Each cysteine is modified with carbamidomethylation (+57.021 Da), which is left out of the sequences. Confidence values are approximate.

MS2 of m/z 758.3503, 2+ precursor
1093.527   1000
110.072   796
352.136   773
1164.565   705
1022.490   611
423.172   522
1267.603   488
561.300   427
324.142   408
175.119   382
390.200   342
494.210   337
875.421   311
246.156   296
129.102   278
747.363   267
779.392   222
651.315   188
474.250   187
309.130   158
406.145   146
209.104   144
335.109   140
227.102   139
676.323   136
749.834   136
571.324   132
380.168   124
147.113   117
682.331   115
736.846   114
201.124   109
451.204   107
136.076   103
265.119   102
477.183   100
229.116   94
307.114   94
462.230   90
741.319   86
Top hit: [Carbamyl]-GNHAAFQADVSEAR
Assignment confidence: 0.99
Chemical formula: C62H94N22O23; Error: -0.1 ppm; Explained intensity: 72%; Order not shown by the fragments: G1-N2, S11-E12
Fragment annotation: {"imm. H": 110.072, "y(1)": 175.119, "internal HA": 209.104, "y(2)": 246.156, "a(3)": 324.142, "b(3)-NH3": 335.109, "b(3)": 352.136, "b(4)-NH3": 406.145, "b(4)": 423.172, "y(4)": 462.230, "b(5)-NH3": 477.183, "b(5)": 494.210, "y(5)": 561.300, "y(12)(2+)": 651.315, "y(6)": 676.323, "y(7)": 747.363, "precursor-NH3(2+)": 749.834, "y(8)": 875.421, "y(9)": 1022.490, "y(10)": 1093.527, "y(11)": 1164.565}

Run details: Origin (species): Homo sapiens. Sample details: material: liver tissue; method: LC-MS/MS, Q Exactive HF. Protein digestion was performed with trypsin. Fragmentation method: HCD.